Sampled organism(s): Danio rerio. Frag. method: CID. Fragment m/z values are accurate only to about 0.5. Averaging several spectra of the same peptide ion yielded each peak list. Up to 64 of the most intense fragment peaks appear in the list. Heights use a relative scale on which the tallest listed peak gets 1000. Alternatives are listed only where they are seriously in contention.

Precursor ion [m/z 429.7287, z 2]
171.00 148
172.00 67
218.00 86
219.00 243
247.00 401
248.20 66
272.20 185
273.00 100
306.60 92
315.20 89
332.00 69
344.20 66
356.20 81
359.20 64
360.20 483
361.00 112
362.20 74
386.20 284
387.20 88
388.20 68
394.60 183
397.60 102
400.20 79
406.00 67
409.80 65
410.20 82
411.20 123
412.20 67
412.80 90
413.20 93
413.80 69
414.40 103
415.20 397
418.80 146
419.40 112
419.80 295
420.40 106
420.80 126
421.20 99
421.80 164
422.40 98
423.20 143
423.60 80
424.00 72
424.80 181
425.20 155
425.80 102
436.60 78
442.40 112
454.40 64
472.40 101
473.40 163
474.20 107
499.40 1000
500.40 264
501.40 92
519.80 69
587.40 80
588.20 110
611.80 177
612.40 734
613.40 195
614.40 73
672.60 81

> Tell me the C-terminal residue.
R, arginine.

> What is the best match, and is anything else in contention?
DMILNPR
P(correct): 0.85

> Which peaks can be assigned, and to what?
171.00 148 [?]
172.00 67 [?]
218.00 86 [?]
219.00 243 [?]
247.00 401 [b2]
248.20 66 [?]
272.20 185 [y2]
273.00 100 [?]
306.60 92 [?]
315.20 89 [?]
332.00 69 [?]
344.20 66 [?]
356.20 81 [?]
359.20 64 [?]
360.20 483 [b3]
361.00 112 [?]
362.20 74 [?]
386.20 284 [y3]
387.20 88 [y3 13C]
388.20 68 [?]
394.60 183 [?]
397.60 102 [?]
400.20 79 [?]
406.00 67 [?]
409.80 65 [?]
410.20 82 [?]
411.20 123 [?]
412.20 67 [?]
412.80 90 [?]
413.20 93 [?]
413.80 69 [?]
414.40 103 [?]
415.20 397 [?]
418.80 146 [?]
419.40 112 [?]
419.80 295 [?]
420.40 106 [?]
420.80 126 [?]
421.20 99 [?]
421.80 164 [?]
422.40 98 [?]
423.20 143 [?]
423.60 80 [?]
424.00 72 [?]
424.80 181 [?]
425.20 155 [?]
425.80 102 [?]
436.60 78 [?]
442.40 112 [?]
454.40 64 [?]
472.40 101 [?]
473.40 163 [?]
474.20 107 [?]
499.40 1000 [y4]
500.40 264 [y4 13C]
501.40 92 [?]
519.80 69 [?]
587.40 80 [b5]
588.20 110 [?]
611.80 177 [?]
612.40 734 [y5]
613.40 195 [y5 13C]
614.40 73 [?]
672.60 81 [?]

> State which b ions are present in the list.
b2, b3 and b5.

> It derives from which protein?
Splicing factor 3B subunit 3 (sf3b3, Q1LVE8), residues 912 to 918.

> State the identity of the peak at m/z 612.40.
The peak at m/z 612.40 is the ion y5, which here means the last 5 residues (ILNPR), charge 1+.